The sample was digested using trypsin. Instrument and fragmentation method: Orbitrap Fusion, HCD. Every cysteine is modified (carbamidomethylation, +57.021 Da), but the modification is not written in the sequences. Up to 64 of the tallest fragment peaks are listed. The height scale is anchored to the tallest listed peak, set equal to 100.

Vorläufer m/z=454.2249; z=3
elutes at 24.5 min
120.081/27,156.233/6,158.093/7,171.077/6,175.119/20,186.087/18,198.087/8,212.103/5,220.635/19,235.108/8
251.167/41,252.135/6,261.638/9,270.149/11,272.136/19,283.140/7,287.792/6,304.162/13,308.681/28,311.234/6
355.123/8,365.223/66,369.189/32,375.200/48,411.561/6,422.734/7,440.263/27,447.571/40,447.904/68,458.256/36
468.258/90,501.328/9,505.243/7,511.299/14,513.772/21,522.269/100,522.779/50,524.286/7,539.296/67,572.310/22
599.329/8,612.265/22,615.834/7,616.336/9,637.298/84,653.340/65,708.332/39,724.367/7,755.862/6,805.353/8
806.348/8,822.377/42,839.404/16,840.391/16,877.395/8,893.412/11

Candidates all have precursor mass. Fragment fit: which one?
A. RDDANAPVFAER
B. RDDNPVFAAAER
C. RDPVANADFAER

C.

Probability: 99%
Interpreted peaks:
522.269 y_4
468.258 b_4
637.298 y_5
539.296 b_5
653.340 b_6
375.200 y_3
822.377 y_7
708.332 y_6
369.189 b_3
120.081 imm(F)
440.263 a_4
175.119 y_1
272.136 b_2
186.087 internal-AN
839.404 b_8
511.299 a_5
304.162 y_2
270.149 b_5²⁺
893.412 y_8
261.638 y_4²⁺
805.353 y_7-NH3
158.093 y_1-NH3
505.243 y_4-NH3